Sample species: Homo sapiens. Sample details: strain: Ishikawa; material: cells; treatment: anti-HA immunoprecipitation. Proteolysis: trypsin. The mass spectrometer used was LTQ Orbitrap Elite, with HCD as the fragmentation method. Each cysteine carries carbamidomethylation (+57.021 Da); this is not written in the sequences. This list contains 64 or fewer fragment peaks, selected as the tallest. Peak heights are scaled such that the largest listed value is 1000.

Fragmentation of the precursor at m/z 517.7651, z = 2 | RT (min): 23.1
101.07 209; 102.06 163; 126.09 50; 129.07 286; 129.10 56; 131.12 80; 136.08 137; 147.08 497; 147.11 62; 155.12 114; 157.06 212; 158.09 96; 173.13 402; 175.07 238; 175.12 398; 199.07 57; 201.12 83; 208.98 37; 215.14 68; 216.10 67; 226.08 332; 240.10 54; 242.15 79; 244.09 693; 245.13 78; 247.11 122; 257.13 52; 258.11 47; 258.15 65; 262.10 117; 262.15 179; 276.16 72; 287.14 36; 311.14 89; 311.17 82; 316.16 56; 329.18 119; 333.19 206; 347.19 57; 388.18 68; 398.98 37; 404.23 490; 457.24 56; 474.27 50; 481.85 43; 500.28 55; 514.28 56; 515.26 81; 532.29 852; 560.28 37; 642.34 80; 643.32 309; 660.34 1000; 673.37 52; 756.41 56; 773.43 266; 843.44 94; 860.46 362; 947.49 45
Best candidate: SSSLQQAASR
Posterior probability: 99%
Modifications: none
Calculated monoisotopic mass: 1033.5152 Da
Matched intensity: 76%
Protein match: Supervillin (SVIL, O95425)
Residues: 251-260
Organism: Homo sapiens
Specificity: one end was not made by the enzyme
Residues the ladder does not order: none
Annotated peaks: 175.12 = y1, 262.15 = y2, 333.19 = y3, 404.23 = y4, 532.29 = y5, 660.34 = y6, 773.43 = y7, 860.46 = y8, 947.49 = y9, 175.07 = b2, 262.10 = b3, 158.09 = y1-NH3, 245.13 = y2-NH3, 316.16 = y3-NH3, 514.28 = y5-H2O, 515.26 = y5-NH3, 642.34 = y6-H2O, 643.32 = y6-NH3, 756.41 = y7-NH3, 843.44 = y8-NH3, 157.06 = b2-H2O, 244.09 = b3-H2O, 147.08 = a2, 173.13 = int. SL-CO, 201.12 = int. SL, 242.15 = int. LQ, 257.13 = int. QQ, 311.17 = int. SLQ-H2O, 329.18 = int. SLQ, 457.24 = int. SLQQ, 101.07 = imm Q